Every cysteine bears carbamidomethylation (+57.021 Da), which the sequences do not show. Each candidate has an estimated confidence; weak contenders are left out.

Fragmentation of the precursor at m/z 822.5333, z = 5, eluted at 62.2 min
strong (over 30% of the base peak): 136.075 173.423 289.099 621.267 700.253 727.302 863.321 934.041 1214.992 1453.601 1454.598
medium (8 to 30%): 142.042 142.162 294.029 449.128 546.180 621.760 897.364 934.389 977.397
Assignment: CGACPPGYSGN[+0.9840]GIQCTDVDECKEVPDACFNHNGEHR
Estimated confidence: 0.35
Measured neutral mass: 4107.630 Da
Interpreted peaks:
mz,ion
136.075,imm Y
289.099,b3
449.128,b4
546.180,b5
621.267,y10(2+)
700.253,b7
727.302,y12(2+)
863.321,b8
1453.601,y12

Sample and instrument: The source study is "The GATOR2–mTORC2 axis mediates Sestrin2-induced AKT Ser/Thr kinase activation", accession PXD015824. The specimen is from Homo sapiens. The sample: strain: HepG2; material: cell lysate; extract: anti-Flag pull-down; time: 24 h after adenovirus. Enzyme used for proteolysis: trypsin. Acquisition details: instrument Orbitrap Fusion, fragmentation HCD.